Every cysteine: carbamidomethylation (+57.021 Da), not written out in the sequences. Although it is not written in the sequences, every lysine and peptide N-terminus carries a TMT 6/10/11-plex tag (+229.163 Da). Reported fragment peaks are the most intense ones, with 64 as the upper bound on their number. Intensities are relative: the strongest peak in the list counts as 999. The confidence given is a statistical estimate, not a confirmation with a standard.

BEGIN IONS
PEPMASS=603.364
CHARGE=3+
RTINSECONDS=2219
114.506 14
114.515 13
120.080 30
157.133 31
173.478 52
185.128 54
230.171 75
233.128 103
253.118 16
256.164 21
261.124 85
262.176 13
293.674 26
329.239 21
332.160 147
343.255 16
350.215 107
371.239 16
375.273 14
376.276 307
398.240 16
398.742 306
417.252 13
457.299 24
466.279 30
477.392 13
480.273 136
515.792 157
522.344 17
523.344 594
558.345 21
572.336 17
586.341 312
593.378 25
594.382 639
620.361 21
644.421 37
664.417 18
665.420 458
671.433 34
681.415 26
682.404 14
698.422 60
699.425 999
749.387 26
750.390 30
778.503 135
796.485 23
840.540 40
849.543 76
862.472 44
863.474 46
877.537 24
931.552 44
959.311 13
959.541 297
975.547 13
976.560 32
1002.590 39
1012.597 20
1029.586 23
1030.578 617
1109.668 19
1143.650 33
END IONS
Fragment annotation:
y1 376.276
y2 523.344
y2^2+ 262.176
y3 594.382
y4 665.420
y5 778.503
y6 849.543
y7 1012.597
b1 343.255
b2 457.299
b3 586.341
b4 699.425
b5 796.485
b6 959.541
b7 1030.578
b4-18 681.415
b4-17 682.404
a3 558.345
a4 671.433
a6 931.552
internal AL-28 157.133
internal AL 185.128
internal PY-28 233.128
internal ALA 256.164
internal PY 261.124
internal PYA 332.160
imm. F 120.080
intact tag 230.171
What it could be:
#1 LNELPYALAAFK: 0.99
Mods: only the fixed ones; Theoretical neutral mass: 1807.0650 Da; Cleavages seen: 11 of 11; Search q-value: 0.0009; Measured neutral mass: 1807.070 Da; Order not shown by the fragments: none

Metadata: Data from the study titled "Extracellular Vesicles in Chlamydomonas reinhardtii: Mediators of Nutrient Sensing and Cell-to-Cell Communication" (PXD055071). In terms of species, the sample is from Chlamydomonas reinhardtii. Sample details: material: extracellular vesicles from culture medium. The digesting enzyme was trypsin. The mass spectrometer used was Orbitrap Fusion, with HCD as the fragmentation method.